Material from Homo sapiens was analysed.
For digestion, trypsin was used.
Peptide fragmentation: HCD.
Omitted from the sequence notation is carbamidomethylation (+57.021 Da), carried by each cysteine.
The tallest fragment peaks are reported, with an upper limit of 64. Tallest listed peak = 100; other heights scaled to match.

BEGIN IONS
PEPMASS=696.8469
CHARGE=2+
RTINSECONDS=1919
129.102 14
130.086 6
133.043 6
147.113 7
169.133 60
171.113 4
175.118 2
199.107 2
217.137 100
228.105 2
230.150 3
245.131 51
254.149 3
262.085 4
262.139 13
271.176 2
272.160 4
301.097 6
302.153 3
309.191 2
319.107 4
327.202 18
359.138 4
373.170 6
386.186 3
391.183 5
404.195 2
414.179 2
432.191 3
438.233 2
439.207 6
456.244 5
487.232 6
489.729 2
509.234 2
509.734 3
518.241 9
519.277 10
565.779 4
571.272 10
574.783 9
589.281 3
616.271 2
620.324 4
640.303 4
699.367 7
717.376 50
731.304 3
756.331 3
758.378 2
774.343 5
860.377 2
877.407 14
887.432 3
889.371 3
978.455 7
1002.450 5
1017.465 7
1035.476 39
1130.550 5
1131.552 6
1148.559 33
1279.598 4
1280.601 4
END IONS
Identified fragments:
m/z 147.11: y1 +K
m/z 262.14: y2 +D
m/z 391.18: y3 +E
m/z 519.28: y4 +K
m/z 620.32: y5 +T
m/z 717.38: y6 +P
m/z 877.41: y7 +C
m/z 439.21: y7 2+
m/z 978.46: y8 +T
m/z 489.73: y8 2+
m/z 1035.48: y9 +G
m/z 518.24: y9 2+
m/z 1148.56: y10 +L
m/z 574.78: y10 2+
m/z 1279.60: y11 +M
m/z 640.30: y11 2+
m/z 245.13: b2 +LM
m/z 1131.55: b10
m/z 129.10: y1-H2O
m/z 130.09: y1-NH3
m/z 373.17: y3-H2O
m/z 699.37: y6-H2O
m/z 860.38: y7-NH3
m/z 1017.47: y9-H2O
m/z 509.23: y9-H2O 2+
m/z 1130.55: y10-H2O
m/z 565.78: y10-H2O 2+
m/z 217.14: a2
m/z 171.11: int LG
m/z 199.11: int PT
m/z 230.15: int TK
m/z 254.15: int LGT-H2O
m/z 262.09: int TC
m/z 272.16: int LGT
m/z 301.10: int GTC-H2O
m/z 302.15: int MLG
m/z 309.19: int PTK-H2O
m/z 319.11: int GTC
m/z 327.20: int PTK
m/z 359.14: int TCP
m/z 432.19: int LGTC
m/z 456.24: int PTKE
m/z 487.23: int CPTK
m/z 571.27: int PTKED
m/z 133.04: imm. C(cam)
m/z 509.73: y9-H2O 2+ isotope
m/z 1280.60: y11 isotope
What it could be: {"LMLGTCPTKEDK": "very high"}
Mods: only the fixed ones
Calculated mass: 1391.6789 Da
Precursor mass error: +0.3 ppm
Intensity explained: 83%
Bonds covered: 11 of 11
Measured neutral mass: 1391.679 Da
Residues whose order the peaks leave open: none